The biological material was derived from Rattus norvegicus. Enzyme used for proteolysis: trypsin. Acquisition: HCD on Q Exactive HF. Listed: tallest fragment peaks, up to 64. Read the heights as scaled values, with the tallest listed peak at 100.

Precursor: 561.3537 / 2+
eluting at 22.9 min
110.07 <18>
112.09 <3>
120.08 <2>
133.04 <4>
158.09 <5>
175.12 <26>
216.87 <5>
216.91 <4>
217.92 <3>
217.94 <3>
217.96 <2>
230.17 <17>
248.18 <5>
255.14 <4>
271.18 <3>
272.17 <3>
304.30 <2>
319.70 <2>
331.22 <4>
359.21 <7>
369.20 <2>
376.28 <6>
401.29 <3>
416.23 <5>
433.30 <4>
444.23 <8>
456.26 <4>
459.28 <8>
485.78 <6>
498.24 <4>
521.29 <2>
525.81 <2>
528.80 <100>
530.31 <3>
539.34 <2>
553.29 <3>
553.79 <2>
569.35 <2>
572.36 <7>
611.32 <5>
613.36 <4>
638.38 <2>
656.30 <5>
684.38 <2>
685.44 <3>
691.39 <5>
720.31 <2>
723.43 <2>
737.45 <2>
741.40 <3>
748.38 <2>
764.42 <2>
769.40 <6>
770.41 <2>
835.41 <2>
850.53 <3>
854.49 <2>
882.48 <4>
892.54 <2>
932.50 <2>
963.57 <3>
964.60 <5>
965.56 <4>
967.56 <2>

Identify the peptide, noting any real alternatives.
[+229.1629]-TLGHVIPR
Probability correct: 0.98

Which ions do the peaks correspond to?
110.07 -> imm. H, 112.09 -> imm. R-17, 158.09 -> y1-17, 175.12 -> y1, 230.17 -> intact tag, 255.14 -> y2-17, 272.17 -> y2, 319.70 -> b4^2, 331.22 -> b1, 638.38 -> b4, 737.45 -> b5, 850.53 -> b6

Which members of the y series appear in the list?
y1 and y2.

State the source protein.
5'-3' exoribonuclease (Xrn2, A6K799), residues 817 to 824 (other genes whose proteins hold it: 1).

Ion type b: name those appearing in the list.
b1, b4, b5 and b6.